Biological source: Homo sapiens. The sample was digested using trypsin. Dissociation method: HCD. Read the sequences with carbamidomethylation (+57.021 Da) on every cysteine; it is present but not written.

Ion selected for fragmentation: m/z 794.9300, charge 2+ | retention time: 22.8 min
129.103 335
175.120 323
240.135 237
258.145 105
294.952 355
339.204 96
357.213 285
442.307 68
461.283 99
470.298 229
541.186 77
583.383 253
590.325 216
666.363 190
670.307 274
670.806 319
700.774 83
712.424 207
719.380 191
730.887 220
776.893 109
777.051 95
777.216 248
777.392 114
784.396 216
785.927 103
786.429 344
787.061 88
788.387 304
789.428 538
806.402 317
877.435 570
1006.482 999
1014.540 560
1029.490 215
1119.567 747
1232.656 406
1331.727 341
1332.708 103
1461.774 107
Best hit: KEVLLEASEETGKR (near certain, 99%)
PTMs: none
Elemental formula: C67H117N19O25
Calculated mass: 1587.8468 Da
Protein's organism: Homo sapiens
Measured neutral mass: 1587.845 Da
Residues whose order the peaks leave open: T11-K13
Ion assignments:
129.103 335 unassigned
175.120 323 y1
240.135 237 b2-H2O
258.145 105 b2
294.952 355 unassigned
339.204 96 b3-H2O
357.213 285 b3
442.307 68 a4
461.283 99 y4
470.298 229 b4
541.186 77 unassigned
583.383 253 b5
590.325 216 y5
666.363 190 y12^2+
670.307 274 unassigned
670.806 319 unassigned
700.774 83 unassigned
712.424 207 b6
719.380 191 y6
730.887 220 y13^2+
776.893 109 unassigned
777.051 95 unassigned
777.216 248 unassigned
777.392 114 unassigned
784.396 216 unassigned
785.927 103 prec-H2O^2+
786.429 344 prec-NH3^2+
787.061 88 unassigned
788.387 304 y7-H2O
789.428 538 unassigned
806.402 317 y7
877.435 570 y8
1006.482 999 y9
1014.540 560 unassigned
1029.490 215 unassigned
1119.567 747 y10
1232.656 406 y11
1331.727 341 y12
1332.708 103 unassigned
1461.774 107 unassigned